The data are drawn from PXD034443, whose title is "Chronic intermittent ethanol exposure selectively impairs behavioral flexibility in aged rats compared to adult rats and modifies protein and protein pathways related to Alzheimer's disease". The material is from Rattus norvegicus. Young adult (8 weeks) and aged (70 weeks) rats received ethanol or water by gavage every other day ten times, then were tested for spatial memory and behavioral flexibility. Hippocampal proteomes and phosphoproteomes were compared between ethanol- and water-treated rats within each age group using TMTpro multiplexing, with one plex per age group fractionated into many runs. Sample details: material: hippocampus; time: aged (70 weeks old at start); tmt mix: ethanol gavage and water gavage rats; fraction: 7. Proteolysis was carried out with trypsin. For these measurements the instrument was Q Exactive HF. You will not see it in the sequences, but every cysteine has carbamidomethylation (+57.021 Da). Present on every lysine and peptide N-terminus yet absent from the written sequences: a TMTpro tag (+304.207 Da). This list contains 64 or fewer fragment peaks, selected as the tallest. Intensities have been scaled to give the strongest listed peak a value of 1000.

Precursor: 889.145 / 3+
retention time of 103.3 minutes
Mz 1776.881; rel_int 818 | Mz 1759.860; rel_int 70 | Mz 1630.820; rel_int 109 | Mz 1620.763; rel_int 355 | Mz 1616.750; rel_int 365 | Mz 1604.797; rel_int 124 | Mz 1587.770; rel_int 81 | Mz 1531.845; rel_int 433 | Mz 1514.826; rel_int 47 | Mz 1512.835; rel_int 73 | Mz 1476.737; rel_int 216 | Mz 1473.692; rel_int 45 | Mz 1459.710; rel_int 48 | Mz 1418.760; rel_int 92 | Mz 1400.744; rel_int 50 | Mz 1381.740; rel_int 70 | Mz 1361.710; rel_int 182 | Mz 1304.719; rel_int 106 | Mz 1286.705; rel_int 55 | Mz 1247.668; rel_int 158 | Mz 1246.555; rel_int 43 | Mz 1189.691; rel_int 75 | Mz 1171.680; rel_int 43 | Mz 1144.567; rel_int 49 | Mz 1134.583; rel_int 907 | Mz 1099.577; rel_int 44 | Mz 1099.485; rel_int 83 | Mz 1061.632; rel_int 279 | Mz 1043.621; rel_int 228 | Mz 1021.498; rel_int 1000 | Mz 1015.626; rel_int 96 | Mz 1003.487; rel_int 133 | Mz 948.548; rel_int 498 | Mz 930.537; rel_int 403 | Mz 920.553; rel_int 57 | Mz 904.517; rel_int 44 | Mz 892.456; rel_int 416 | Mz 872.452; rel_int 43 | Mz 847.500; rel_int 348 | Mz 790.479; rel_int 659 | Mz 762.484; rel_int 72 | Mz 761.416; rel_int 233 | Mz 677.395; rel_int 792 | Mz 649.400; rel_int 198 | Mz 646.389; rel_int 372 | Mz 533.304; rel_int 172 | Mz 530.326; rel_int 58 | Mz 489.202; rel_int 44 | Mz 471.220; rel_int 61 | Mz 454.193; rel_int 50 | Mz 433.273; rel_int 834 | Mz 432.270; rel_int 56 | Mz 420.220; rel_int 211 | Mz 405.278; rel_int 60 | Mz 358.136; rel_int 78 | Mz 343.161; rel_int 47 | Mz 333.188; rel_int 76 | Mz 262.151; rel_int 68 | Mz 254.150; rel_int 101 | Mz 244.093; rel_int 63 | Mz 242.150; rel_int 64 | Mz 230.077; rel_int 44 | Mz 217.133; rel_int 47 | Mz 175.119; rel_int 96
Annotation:
y_9 1021.50
y_10 1134.58
b_1 433.27
b_3 677.40
b_4 790.48
b_6 948.55
b_11 1531.85
y_8 892.46
b_6-H2O 930.54
y_6 646.39
b_5 847.50
b_7 1061.63
y_7 761.42
b_7-H2O 1043.62
y_13 1476.74
y_4 420.22
a_3 649.40
y_12 1361.71
y_5 533.30
y_11 1247.67
y_9-H2O 1003.49
y_14 1604.80
b_9 1304.72
y_1 175.12
b_10 1418.76
y_14-NH3 1587.77
internal-QDN 358.14
y_3 333.19
b_8 1189.69
a_4 762.48
y_2 262.15
internal-LQ 242.15
internal-QD 244.09
internal-LQDN 471.22
a_1 405.28
b_2 530.33
a_6 920.55
b_9-H2O 1286.71
b_10-H2O 1400.74
y_13-NH3 1459.71
b_11-NH3 1514.83
internal-DNL 343.16
internal-IEMD 489.20
internal-DN 230.08
b_8-H2O 1171.68
Best match: QPFLGTLQDNLIEMDILSASR
Probability: 99%
Could also be: none close
Theoretical neutral mass: 2664.4117 Da
Cleavages seen: 20 of 20
From protein: Teneurin transmembrane protein 4 (Tenm4, A0ABK0LJN5)
Protein's organism: Rattus norvegicus
Measured neutral mass: 2664.413 Da
Residues whose order the peaks leave open: none